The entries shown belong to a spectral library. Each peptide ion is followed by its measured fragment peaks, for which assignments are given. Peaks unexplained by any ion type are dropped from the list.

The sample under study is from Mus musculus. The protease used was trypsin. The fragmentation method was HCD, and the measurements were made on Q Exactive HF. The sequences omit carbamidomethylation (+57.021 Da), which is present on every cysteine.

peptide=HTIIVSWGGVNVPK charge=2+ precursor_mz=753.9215
* [129.102, 0.818] = y1-H2O
* [130.086, 0.284] = y1-NH3
* [147.112, 0.572] = y1
* [239.112, 0.926] = b2
* [244.164, 1.000] = y2
* [352.196, 0.231] = b3
* [465.280, 0.254] = b4
* [744.918, 0.229] = prec-H2O(2+)
* [943.495, 0.296] = y9
* [1042.563, 0.280] = y10
Probability correct: 99%